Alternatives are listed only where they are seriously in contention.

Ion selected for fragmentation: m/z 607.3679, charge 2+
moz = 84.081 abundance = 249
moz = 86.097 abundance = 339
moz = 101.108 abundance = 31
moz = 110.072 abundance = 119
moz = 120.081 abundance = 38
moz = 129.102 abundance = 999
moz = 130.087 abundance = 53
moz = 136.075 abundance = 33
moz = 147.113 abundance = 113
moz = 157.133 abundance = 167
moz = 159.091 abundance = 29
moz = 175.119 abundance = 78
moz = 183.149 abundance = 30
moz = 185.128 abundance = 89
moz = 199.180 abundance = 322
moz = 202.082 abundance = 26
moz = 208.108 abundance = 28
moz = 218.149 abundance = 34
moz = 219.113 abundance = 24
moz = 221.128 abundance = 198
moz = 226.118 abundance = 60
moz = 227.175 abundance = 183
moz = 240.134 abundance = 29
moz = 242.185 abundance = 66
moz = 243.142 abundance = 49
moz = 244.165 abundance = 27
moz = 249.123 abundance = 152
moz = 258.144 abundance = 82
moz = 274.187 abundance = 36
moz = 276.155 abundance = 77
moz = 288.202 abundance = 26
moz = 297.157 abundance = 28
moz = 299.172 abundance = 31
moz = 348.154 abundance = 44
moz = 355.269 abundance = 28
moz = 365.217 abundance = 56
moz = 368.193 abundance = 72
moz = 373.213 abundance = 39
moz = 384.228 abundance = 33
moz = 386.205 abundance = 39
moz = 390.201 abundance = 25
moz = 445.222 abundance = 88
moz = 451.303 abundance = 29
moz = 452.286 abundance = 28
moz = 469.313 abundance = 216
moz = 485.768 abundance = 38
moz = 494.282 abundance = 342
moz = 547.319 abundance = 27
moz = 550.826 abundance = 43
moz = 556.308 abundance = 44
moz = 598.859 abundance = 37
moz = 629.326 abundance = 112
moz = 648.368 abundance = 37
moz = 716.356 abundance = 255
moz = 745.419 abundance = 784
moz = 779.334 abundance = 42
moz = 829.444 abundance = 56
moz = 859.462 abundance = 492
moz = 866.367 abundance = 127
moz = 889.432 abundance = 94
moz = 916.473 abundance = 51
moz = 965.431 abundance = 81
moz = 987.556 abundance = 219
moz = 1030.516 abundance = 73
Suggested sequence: IIKNPTTASLR
Confidence in the match: 0.99
Runners-up: -
Modified residues: none
Formula: C53H96N16O16
Monoisotopic mass: 1212.7190 Da
Explained intensity: 49%
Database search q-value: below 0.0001
Species: Nasonia vitripennis
Order taken from the database: T7-S9
Assignments: 84.08 -> Imm-K-NH3; 86.10 -> Imm-L/I; 101.11 -> Imm-K; 175.12 -> y1; 199.18 -> a2; 227.18 -> b2; 242.19 -> int(IK); 288.20 -> y2; 355.27 -> b3; 373.21 -> y7^2+; 451.30 -> b4-H2O; 452.29 -> b4-NH3; 469.31 -> b4; 485.77 -> y9-NH3^2+; 494.28 -> y9^2+; 547.32 -> y5; 550.83 -> y10^2+; 598.86 -> p-NH3^2+; 648.37 -> y6; 745.42 -> y7; 859.46 -> y8; 987.56 -> y9
Likely co-fragmented peptide: AINSISPSGGPSK, charge 2, m/z 607.82; its peaks: 147.11 -> y1; 185.13 -> b2; 299.17 -> b3; 386.21 -> b4; 629.33 -> y7; 716.36 -> y8; 829.44 -> y9; 916.47 -> y10; 1030.52 -> y11

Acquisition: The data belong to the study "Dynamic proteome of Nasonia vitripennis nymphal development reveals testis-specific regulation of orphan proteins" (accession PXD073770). Sample: Nasonia vitripennis. The digest was prepared with trypsin. The data come from Q Exactive HF.